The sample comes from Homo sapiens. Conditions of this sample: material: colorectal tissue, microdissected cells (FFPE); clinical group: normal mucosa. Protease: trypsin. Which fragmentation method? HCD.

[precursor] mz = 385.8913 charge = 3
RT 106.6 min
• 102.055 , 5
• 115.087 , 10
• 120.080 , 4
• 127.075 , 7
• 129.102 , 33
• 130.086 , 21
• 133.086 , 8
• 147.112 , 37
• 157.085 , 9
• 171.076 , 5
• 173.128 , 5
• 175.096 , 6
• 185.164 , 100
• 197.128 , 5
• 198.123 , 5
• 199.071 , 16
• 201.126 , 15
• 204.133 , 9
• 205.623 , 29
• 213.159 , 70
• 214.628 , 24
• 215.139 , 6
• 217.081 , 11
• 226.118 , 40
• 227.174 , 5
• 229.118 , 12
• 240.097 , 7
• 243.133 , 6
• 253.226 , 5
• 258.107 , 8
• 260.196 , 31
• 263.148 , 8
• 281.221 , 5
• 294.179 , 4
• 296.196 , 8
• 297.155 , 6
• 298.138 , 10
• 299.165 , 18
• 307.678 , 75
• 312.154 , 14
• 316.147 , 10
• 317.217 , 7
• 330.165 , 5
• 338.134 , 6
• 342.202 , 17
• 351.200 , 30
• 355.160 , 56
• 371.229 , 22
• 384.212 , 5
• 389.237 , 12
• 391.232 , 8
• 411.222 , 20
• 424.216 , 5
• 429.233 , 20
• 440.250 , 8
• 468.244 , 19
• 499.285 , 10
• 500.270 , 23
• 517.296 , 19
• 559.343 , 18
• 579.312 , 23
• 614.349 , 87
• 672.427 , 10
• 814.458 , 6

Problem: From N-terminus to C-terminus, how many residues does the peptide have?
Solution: 10 residues long.

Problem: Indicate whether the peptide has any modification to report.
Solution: No modifications to list.

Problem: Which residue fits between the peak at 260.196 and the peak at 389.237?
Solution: The match is glutamate (E): gap 129.041, residue mass 129.043.

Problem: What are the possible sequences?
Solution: LVESLPQEIK
Confidence: high

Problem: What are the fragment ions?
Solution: 102.055 imm(E), 129.102 y_1-18, 130.086 y_1-17, 147.112 y_1, 185.164 a_2, 198.123 int PQ-28, 199.071 int ES-18, 213.159 b_2, 215.139 int EI-28, 217.081 int ES, 226.118 int PQ, 229.118 int VE, 240.097 int QE-18, 243.133 int EI, 258.107 int QE, 260.196 y_2, 298.138 int VES-18, 299.165 y_5-17^2+, 307.678 y_5^2+, 312.154 int ESL-18, 316.147 int VES, 330.165 int ESL, 342.202 b_3, 355.160 int PQE, 371.229 y_3-18, 389.237 y_3, 411.222 b_4-18, 429.233 b_4, 468.244 int LPQE, 499.285 y_4-18, 500.270 y_4-17, 517.296 y_4, 614.349 y_5, 814.458 y_7